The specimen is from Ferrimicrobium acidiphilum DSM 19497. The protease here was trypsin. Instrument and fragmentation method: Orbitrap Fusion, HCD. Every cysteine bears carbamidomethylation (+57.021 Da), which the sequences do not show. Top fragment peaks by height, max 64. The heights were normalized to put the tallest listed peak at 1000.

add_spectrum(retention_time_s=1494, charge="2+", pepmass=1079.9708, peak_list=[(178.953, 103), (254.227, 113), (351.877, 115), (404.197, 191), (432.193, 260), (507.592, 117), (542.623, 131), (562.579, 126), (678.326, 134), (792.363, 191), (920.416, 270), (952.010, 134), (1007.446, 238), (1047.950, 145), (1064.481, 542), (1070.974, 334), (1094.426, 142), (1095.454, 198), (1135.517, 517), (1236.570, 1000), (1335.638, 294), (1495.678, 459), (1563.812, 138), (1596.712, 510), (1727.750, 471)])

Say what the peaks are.
| m/z | ion |
|---|---|
| 678.326 | y7 |
| 792.363 | y8 +N |
| 920.416 | y10 +GA |
| 1007.446 | y11 +S |
| 1064.481 | y12 +G |
| 1135.517 | y13 +A |
| 1236.570 | y14 +T |
| 1335.638 | y15 +V |
| 1495.678 | y16 +C |
| 1596.712 | y17 +T |
| 1727.750 | y18 +M |
| 432.193 | b5 |
| 1095.454 | b11 |
| 404.197 | a5 |
| 1070.974 | precursor-H2O++ |

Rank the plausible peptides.
M(+15.99)AGGVMTCVTAGSGANACGSGVK
Certainty: 99%

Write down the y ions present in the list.
y7, y8, y10, y11, y12, y13, y14, y15, y16, y17 and y18.

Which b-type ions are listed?
b5 and b11.

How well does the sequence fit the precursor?
The m/z calculates to 1079.9710, so the error is -0.2 ppm.

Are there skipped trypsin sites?
None.